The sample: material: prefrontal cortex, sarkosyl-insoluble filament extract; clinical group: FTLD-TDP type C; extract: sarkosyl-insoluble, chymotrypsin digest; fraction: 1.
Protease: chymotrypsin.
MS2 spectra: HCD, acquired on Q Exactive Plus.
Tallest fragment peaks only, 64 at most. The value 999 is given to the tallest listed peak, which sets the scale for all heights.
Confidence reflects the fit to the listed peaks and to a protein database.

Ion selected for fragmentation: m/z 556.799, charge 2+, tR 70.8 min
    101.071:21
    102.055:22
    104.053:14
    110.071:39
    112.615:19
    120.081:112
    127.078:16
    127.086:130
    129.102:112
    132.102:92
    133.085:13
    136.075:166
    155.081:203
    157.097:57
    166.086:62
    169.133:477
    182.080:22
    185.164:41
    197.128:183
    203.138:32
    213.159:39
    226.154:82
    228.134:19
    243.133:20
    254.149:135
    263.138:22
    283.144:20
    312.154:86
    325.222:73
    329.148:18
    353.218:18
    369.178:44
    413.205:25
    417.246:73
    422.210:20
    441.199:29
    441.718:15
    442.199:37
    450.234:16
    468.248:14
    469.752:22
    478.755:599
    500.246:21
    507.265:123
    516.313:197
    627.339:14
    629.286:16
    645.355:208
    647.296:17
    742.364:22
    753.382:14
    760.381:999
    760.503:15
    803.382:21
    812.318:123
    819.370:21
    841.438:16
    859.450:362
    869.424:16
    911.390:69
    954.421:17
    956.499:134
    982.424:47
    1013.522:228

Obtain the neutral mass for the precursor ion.
Take the m/z, subtract 1.00728, multiply what remains by 2, and you get 1111.583 Da.

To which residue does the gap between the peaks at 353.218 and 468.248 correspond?
For a gap of 115.030, the match is aspartate (D), with residue mass 115.027.

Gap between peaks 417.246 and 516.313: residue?
The distance between the peaks is 99.067, which fits the residue mass of valine (V), 99.068.

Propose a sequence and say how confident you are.
VGPVDEVREL (secure)

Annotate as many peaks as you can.
imm E	102.055
GP-CO internal	127.086
a2+	129.102
y1+	132.102
GP internal	155.081
b2+	157.097
PV-CO internal	169.133
PV internal	197.128
a3+	226.154
y2-H2O+	243.133
b3+	254.149
PVD internal	312.154
a4+	325.222
b4+	353.218
GPVD internal	369.178
y3+	417.246
PVDE internal	441.199
b5-H2O+	450.234
b5+	468.248
y8-H2O++	469.752
y8++	478.755
DEVR internal	500.246
y9++	507.265
y4+	516.313
y5-H2O+	627.339
y5+	645.355
y6-H2O+	742.364
y6+	760.381
y7-H2O+	841.438
y7+	859.450
y8+	956.499
y9+	1013.522

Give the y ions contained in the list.
y1, y3, y4, y5, y6, y7, y8 and y9.